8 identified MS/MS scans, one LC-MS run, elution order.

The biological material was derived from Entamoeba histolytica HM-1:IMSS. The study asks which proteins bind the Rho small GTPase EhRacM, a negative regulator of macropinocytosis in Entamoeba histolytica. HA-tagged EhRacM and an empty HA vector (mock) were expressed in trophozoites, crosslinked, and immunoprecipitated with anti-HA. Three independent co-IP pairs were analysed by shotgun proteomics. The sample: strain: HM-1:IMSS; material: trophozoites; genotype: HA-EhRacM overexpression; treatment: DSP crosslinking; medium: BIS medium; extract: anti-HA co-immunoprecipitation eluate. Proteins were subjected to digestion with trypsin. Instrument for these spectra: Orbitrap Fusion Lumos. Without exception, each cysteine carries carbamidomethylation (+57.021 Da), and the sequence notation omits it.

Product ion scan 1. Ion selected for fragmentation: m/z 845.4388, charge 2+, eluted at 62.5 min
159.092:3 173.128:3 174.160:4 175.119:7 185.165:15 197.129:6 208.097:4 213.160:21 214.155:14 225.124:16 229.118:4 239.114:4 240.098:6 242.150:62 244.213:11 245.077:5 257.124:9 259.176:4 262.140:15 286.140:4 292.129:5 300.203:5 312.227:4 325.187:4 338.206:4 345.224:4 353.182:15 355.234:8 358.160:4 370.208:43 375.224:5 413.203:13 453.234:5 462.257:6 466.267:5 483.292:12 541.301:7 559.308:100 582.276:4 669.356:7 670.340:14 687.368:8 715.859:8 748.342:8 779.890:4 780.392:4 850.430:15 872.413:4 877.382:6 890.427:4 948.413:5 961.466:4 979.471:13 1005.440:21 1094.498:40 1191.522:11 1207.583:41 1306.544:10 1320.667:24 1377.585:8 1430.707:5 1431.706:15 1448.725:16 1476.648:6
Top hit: LQQLLDEYQPSIDK, 0.99
Cleavages seen: 11 of 13 | Species: Entamoeba histolytica | Precursor neutral mass: 1688.863 Da
Peak labels:
159.092 3 unknown
173.128 3 unknown
174.160 4 unknown
175.119 7 unknown
185.165 15 unknown
197.129 6 unknown
208.097 4 unknown
213.160 21 unknown
214.155 14 a2
225.124 16 b2-NH3
229.118 4 internal LD
239.114 4 unknown
240.098 6 unknown
242.150 62 b2
244.213 11 unknown
245.077 5 internal DE
257.124 9 internal QQ
259.176 4 unknown
262.140 15 y2
286.140 4 unknown
292.129 5 internal YQ
300.203 5 unknown
312.227 4 unknown
325.187 4 unknown
338.206 4 unknown
345.224 4 unknown
353.182 15 b3-NH3
355.234 8 internal QLL
358.160 4 internal LDE
370.208 43 b3
375.224 5 y3
413.203 13 internal PSID
453.234 5 unknown
462.257 6 y4
466.267 5 b4-NH3
483.292 12 b4
541.301 7 y5-H2O
559.308 100 y5
582.276 4 unknown
669.356 7 y6-H2O
670.340 14 y6-NH3
687.368 8 y6
715.859 8 y12-H2O++
748.342 8 unknown
779.890 4 y13-H2O++
780.392 4 y13-H2O++ 13C
850.430 15 y7
872.413 4 unknown
877.382 6 unknown
890.427 4 unknown
948.413 5 unknown
961.466 4 y8-H2O
979.471 13 y8
1005.440 21 unknown
1094.498 40 y9
1191.522 11 unknown
1207.583 41 y10
1306.544 10 unknown
1320.667 24 y11
1377.585 8 unknown
1430.707 5 y12-H2O
1431.706 15 y12-NH3
1448.725 16 y12
1476.648 6 unknown
Likely also present: VIVADWGAEACGDAVR, 2+, precursor 844.91. Ions: y1 175.12, b2 213.16, b3 312.23, y3 345.22, y7 748.34, y8 877.38, y10 1005.44, y11 1191.52, y12 1306.54, y13 1377.59, y14 1476.65

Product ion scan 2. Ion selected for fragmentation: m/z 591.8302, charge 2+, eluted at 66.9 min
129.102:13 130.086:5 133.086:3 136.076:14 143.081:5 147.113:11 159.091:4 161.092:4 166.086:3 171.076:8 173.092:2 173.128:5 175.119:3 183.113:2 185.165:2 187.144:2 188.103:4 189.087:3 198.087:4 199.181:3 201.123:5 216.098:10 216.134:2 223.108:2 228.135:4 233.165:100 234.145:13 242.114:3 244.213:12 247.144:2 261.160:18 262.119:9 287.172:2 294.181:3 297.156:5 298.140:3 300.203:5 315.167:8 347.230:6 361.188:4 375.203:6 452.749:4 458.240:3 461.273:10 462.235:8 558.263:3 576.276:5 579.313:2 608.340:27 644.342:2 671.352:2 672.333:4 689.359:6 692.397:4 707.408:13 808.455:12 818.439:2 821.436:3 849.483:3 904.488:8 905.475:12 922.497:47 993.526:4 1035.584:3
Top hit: FINTVFNISK, 0.99
Cleavages seen: 9 of 9 | Species: Entamoeba histolytica | Precursor neutral mass: 1181.646 Da
Peak labels:
129.102 13 y1-H2O
130.086 5 y1-NH3
133.086 3 unknown
136.076 14 unknown
143.081 5 unknown
147.113 11 y1
159.091 4 unknown
161.092 4 unknown
166.086 3 unknown
171.076 8 unknown
173.092 2 unknown
173.128 5 internal TV-CO
175.119 3 unknown
183.113 2 internal TV-H2O
185.165 2 unknown
187.144 2 unknown
188.103 4 internal NT-CO
189.087 3 unknown
198.087 4 internal NT-H2O
199.181 3 unknown
201.123 5 internal TV
216.098 10 internal NT
216.134 2 y2-H2O
223.108 2 unknown
228.135 4 internal IN
233.165 100 a2
234.145 13 y2
242.114 3 unknown
244.213 12 unknown
247.144 2 internal VF
261.160 18 b2
262.119 9 internal FN
287.172 2 unknown
294.181 3 unknown
297.156 5 internal NTV-H2O
298.140 3 unknown
300.203 5 unknown
315.167 8 internal NTV
347.230 6 y3
361.188 4 internal VFN
375.203 6 b3
452.749 4 y8-H2O++
458.240 3 b4-H2O
461.273 10 y4
462.235 8 internal NTVF
558.263 3 unknown
576.276 5 unknown
579.313 2 unknown
608.340 27 y5
644.342 2 unknown
671.352 2 unknown
672.333 4 unknown
689.359 6 unknown
692.397 4 unknown
707.408 13 y6
808.455 12 y7
818.439 2 unknown
821.436 3 unknown
849.483 3 unknown
904.488 8 y8-H2O
905.475 12 y8-NH3
922.497 47 y8
993.526 4 unknown
1035.584 3 y9

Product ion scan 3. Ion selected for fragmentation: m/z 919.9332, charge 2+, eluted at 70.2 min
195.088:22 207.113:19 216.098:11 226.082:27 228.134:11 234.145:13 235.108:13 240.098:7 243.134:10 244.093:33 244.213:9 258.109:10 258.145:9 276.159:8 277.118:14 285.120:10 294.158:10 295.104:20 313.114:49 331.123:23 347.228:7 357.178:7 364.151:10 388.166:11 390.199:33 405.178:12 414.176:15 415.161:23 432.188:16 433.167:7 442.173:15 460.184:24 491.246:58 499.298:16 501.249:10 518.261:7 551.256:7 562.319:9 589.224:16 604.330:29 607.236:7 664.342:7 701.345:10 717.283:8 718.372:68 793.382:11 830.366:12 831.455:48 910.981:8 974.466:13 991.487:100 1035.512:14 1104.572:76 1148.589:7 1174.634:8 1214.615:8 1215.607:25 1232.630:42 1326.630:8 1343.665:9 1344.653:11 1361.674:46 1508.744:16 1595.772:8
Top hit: ENSFEQLCINLTNEK, 0.99
Cleavages seen: 12 of 14 | Species: Entamoeba histolytica | Precursor neutral mass: 1837.852 Da
Peak labels:
195.088 22 unknown
207.113 19 internal SF-CO
216.098 11 a2
226.082 27 b2-H2O
228.134 11 internal IN
234.145 13 unknown
235.108 13 internal SF
240.098 7 internal EQ-H2O
243.134 10 unknown
244.093 33 b2
244.213 9 unknown
258.109 10 internal EQ
258.145 9 y2-H2O
276.159 8 y2
277.118 14 internal FE
285.120 10 unknown
294.158 10 unknown
295.104 20 unknown
313.114 49 b3-H2O
331.123 23 b3
347.228 7 unknown
357.178 7 unknown
364.151 10 internal SFE
388.166 11 internal CIN
390.199 33 y3
405.178 12 internal FEQ
414.176 15 unknown
415.161 23 unknown
432.188 16 unknown
433.167 7 unknown
442.173 15 unknown
460.184 24 b4-H2O
491.246 58 y4
499.298 16 unknown
501.249 10 internal LCIN
518.261 7 internal FEQL
551.256 7 unknown
562.319 9 unknown
589.224 16 b5-H2O
604.330 29 y5
607.236 7 b5
664.342 7 unknown
701.345 10 y6-NH3
717.283 8 b6-H2O
718.372 68 y6
793.382 11 unknown
830.366 12 b7-H2O
831.455 48 y7
910.981 8 unknown
974.466 13 y8-NH3
991.487 100 y8
1035.512 14 unknown
1104.572 76 y9
1148.589 7 unknown
1174.634 8 unknown
1214.615 8 y10-H2O
1215.607 25 y10-NH3
1232.630 42 y10
1326.630 8 unknown
1343.665 9 y11-H2O
1344.653 11 y11-NH3
1361.674 46 y11
1508.744 16 y12
1595.772 8 y13

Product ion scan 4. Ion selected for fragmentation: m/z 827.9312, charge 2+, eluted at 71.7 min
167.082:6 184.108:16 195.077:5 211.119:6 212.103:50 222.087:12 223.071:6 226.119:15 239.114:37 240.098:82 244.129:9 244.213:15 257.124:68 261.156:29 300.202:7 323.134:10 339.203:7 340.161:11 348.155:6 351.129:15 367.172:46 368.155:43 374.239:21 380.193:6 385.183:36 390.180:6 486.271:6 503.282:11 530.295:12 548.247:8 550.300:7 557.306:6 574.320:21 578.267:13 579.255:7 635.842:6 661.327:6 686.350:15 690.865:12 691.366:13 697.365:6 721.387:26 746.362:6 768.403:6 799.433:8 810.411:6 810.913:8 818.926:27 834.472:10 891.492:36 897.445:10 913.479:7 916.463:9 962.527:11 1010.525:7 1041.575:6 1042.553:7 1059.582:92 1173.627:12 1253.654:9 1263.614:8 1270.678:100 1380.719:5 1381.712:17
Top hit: QQQPNPAGLFAELNK, 0.99
Cleavages seen: 12 of 14 | Species: Entamoeba histolytica | Precursor neutral mass: 1653.848 Da
Peak labels:
167.082 6 unknown
184.108 16 internal PN-CO
195.077 5 unknown
211.119 6 unknown
212.103 50 internal PN
222.087 12 unknown
223.071 6 unknown
226.119 15 internal QP
239.114 37 b2-H2O
240.098 82 b2-NH3
244.129 9 y2-NH3
244.213 15 unknown
257.124 68 b2
261.156 29 y2
300.202 7 unknown
323.134 10 unknown
339.203 7 internal PAGL
340.161 11 internal QPN
348.155 6 internal FAE
351.129 15 unknown
367.172 46 b3-H2O
368.155 43 b3-NH3
374.239 21 y3
380.193 6 internal PNPA
385.183 36 b3
390.180 6 unknown
486.271 6 internal PAGLF
503.282 11 y4
530.295 12 y10++
548.247 8 unknown
550.300 7 internal PNPAGL
557.306 6 internal PAGLFA
574.320 21 y5
578.267 13 b5-H2O
579.255 7 b5-NH3
635.842 6 y12++
661.327 6 unknown
686.350 15 unknown
690.865 12 y13-H2O++
691.366 13 y13-NH3++
697.365 6 unknown
721.387 26 y6
746.362 6 b7-H2O
768.403 6 unknown
799.433 8 unknown
810.411 6 unknown
810.913 8 unknown
818.926 27 prec-H2O++
834.472 10 y7
891.492 36 y8
897.445 10 unknown
913.479 7 unknown
916.463 9 b9-H2O
962.527 11 y9
1010.525 7 unknown
1041.575 6 y10-H2O
1042.553 7 y10-NH3
1059.582 92 y10
1173.627 12 y11
1253.654 9 y12-NH3
1263.614 8 b12-H2O
1270.678 100 y12
1380.719 5 y13-H2O
1381.712 17 y13-NH3

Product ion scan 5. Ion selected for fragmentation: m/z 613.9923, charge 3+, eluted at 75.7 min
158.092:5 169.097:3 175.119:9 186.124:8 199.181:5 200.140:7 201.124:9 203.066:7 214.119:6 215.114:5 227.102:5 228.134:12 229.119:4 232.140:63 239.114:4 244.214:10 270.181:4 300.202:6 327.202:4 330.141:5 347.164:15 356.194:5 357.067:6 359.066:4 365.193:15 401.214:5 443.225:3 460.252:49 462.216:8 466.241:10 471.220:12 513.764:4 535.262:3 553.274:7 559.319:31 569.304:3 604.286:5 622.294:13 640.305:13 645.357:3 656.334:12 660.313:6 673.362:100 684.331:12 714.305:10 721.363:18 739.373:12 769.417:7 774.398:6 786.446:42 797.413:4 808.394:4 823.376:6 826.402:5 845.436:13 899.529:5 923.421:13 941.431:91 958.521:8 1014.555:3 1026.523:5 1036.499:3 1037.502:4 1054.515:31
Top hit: NIHTSSVSDIINVLDGR, 0.99
Cleavages seen: 15 of 16 | Species: Entamoeba histolytica | Precursor neutral mass: 1838.955 Da
Peak labels:
158.092 5 y1-NH3
169.097 3 unknown
175.119 9 y1
186.124 8 internal NV-CO
199.181 5 unknown
200.140 7 a2
201.124 9 internal DI-CO
203.066 7 internal SD
214.119 6 internal NV
215.114 5 y2-NH3
227.102 5 unknown
228.134 12 b2
229.119 4 internal DI
232.140 63 y2
239.114 4 internal HT
244.214 10 unknown
270.181 4 unknown
300.202 6 unknown
327.202 4 internal INV
330.141 5 y3-NH3
347.164 15 y3
356.194 5 unknown
357.067 6 unknown
359.066 4 unknown
365.193 15 b3
401.214 5 unknown
443.225 3 y4-NH3
460.252 49 y4
462.216 8 b9-H2O++
466.241 10 b4
471.220 12 b9++
513.764 4 unknown
535.262 3 b5-H2O
553.274 7 b5
559.319 31 y5
569.304 3 unknown
604.286 5 unknown
622.294 13 b6-H2O
640.305 13 b6
645.357 3 unknown
656.334 12 y6-NH3
660.313 6 unknown
673.362 100 y6
684.331 12 unknown
714.305 10 unknown
721.363 18 b7-H2O
739.373 12 b7
769.417 7 y7-NH3
774.398 6 unknown
786.446 42 y7
797.413 4 unknown
808.394 4 b8-H2O
823.376 6 unknown
826.402 5 b8
845.436 13 unknown
899.529 5 y8
923.421 13 b9-H2O
941.431 91 b9
958.521 8 unknown
1014.555 3 y9
1026.523 5 a10
1036.499 3 b10-H2O
1037.502 4 b10-H2O 13C
1054.515 31 b10

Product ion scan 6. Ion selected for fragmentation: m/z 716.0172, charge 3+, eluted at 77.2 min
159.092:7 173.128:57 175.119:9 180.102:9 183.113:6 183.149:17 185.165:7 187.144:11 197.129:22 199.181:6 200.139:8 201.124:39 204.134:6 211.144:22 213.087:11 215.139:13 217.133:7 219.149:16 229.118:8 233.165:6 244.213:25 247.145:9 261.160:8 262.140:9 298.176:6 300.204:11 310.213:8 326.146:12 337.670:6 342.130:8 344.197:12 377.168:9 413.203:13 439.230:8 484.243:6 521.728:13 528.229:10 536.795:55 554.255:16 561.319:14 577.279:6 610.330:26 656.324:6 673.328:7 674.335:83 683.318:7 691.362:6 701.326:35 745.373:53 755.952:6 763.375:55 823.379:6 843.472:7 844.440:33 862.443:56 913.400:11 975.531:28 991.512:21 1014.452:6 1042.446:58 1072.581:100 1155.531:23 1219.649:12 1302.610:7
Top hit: STHLDFPDEIFVAPSLDDK, 0.99
Cleavages seen: 13 of 18 | Species: Entamoeba histolytica | Precursor neutral mass: 2145.030 Da
Peak labels:
159.092 7 unknown
173.128 57 unknown
175.119 9 unknown
180.102 9 unknown
183.113 6 unknown
183.149 17 unknown
185.165 7 unknown
187.144 11 unknown
197.129 22 unknown
199.181 6 unknown
200.139 8 unknown
201.124 39 unknown
204.134 6 unknown
211.144 22 unknown
213.087 11 unknown
215.139 13 unknown
217.133 7 unknown
219.149 16 unknown
229.118 8 unknown
233.165 6 unknown
244.213 25 unknown
247.145 9 unknown
261.160 8 unknown
262.140 9 y2
298.176 6 internal PSL
300.204 11 unknown
310.213 8 unknown
326.146 12 b3
337.670 6 y6++
342.130 8 internal PDE
344.197 12 unknown
377.168 9 y3
413.203 13 internal PSLD
439.230 8 b4
484.243 6 unknown
521.728 13 b9++
528.229 10 internal PSLDD
536.795 55 unknown
554.255 16 b5
561.319 14 unknown
577.279 6 y5
610.330 26 unknown
656.324 6 y6-H2O
673.328 7 a6
674.335 83 y6
683.318 7 b6-H2O
691.362 6 unknown
701.326 35 b6
745.373 53 y7
755.952 6 unknown
763.375 55 unknown
823.379 6 unknown
843.472 7 unknown
844.440 33 y8
862.443 56 unknown
913.400 11 b8
975.531 28 unknown
991.512 21 y9
1014.452 6 a9
1042.446 58 b9
1072.581 100 unknown
1155.531 23 b10
1219.649 12 unknown
1302.610 7 b11

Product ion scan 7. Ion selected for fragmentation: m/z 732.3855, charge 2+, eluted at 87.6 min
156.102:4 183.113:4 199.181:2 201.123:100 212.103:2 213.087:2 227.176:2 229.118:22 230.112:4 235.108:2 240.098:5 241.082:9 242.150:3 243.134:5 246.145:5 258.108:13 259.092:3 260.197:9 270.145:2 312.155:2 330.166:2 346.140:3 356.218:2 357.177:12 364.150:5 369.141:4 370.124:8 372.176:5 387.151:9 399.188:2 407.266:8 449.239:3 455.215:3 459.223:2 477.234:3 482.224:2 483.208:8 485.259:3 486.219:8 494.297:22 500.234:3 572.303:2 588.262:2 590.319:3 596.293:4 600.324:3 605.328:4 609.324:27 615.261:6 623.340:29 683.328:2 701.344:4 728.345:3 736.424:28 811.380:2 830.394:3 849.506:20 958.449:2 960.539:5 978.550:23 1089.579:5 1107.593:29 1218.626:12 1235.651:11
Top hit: DIQEELIESFIK, 0.99
Cleavages seen: 9 of 11 | Species: Entamoeba histolytica | Precursor neutral mass: 1462.756 Da
Peak labels:
156.102 4 unknown
183.113 4 unknown
199.181 2 internal LI-CO
201.123 100 a2
212.103 2 unknown
213.087 2 unknown
227.176 2 internal LI
229.118 22 b2
230.112 4 internal QE-CO
235.108 2 internal SF
240.098 5 internal QE-H2O
241.082 9 internal EE-H2O
242.150 3 internal IQ
243.134 5 internal EL
246.145 5 unknown
258.108 13 internal QE
259.092 3 internal EE
260.197 9 y2
270.145 2 unknown
312.155 2 internal IES-H2O
330.166 2 internal IES
346.140 3 internal ESF-H2O
356.218 2 internal ELI
357.177 12 b3
364.150 5 internal ESF
369.141 4 internal QEE-H2O
370.124 8 unknown
372.176 5 internal EEL
387.151 9 internal QEE
399.188 2 unknown
407.266 8 y3
449.239 3 unknown
455.215 3 unknown
459.223 2 unknown
477.234 3 internal IESF
482.224 2 unknown
483.208 8 unknown
485.259 3 internal EELI
486.219 8 b4
494.297 22 y4
500.234 3 internal IQEE
572.303 2 unknown
588.262 2 unknown
590.319 3 unknown
596.293 4 unknown
600.324 3 unknown
605.328 4 y5-H2O
609.324 27 y10-H2O++
615.261 6 b5
623.340 29 y5
683.328 2 unknown
701.344 4 unknown
728.345 3 b6
736.424 28 y6
811.380 2 unknown
830.394 3 unknown
849.506 20 y7
958.449 2 unknown
960.539 5 y8-H2O
978.550 23 y8
1089.579 5 y9-H2O
1107.593 29 y9
1218.626 12 y10-NH3
1235.651 11 y10

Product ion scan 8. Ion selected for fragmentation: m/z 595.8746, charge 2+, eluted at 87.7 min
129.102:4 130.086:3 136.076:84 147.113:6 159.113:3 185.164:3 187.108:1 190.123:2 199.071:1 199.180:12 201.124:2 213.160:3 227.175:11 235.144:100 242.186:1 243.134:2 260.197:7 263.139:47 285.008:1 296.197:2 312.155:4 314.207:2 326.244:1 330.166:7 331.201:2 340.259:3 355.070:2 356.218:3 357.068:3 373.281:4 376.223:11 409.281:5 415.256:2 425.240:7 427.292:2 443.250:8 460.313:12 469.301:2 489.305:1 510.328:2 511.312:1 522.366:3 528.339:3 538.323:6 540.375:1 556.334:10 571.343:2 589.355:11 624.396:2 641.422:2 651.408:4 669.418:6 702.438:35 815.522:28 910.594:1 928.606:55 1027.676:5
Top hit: YVLLLESLLK, 0.99
Cleavages seen: 9 of 9 | Precursor neutral mass: 1189.735 Da
Peak labels:
129.102 4 y1-H2O
130.086 3 y1-NH3
136.076 84 immonium Y
147.113 6 y1
159.113 3 unknown
185.164 3 internal VL-CO
187.108 1 unknown
190.123 2 unknown
199.071 1 unknown
199.180 12 internal LL-CO
201.124 2 internal SL
213.160 3 internal VL
227.175 11 internal LL
235.144 100 a2
242.186 1 y2-H2O
243.134 2 internal LE
260.197 7 y2
263.139 47 b2
285.008 1 unknown
296.197 2 internal SLL-H2O
312.155 4 internal LES-H2O
314.207 2 internal SLL
326.244 1 internal VLL
330.166 7 internal LES
331.201 2 unknown
340.259 3 internal LLL
355.070 2 unknown
356.218 3 internal LLE
357.068 3 unknown
373.281 4 y3
376.223 11 b3
409.281 5 unknown
415.256 2 unknown
425.240 7 unknown
427.292 2 unknown
443.250 8 internal LLES
460.313 12 y4
469.301 2 internal LLLE
489.305 1 b4
510.328 2 unknown
511.312 1 unknown
522.366 3 unknown
528.339 3 unknown
538.323 6 unknown
540.375 1 unknown
556.334 10 unknown
571.343 2 y5-H2O
589.355 11 y5
624.396 2 unknown
641.422 2 unknown
651.408 4 unknown
669.418 6 unknown
702.438 35 y6
815.522 28 y7
910.594 1 y8-H2O
928.606 55 y8
1027.676 5 y9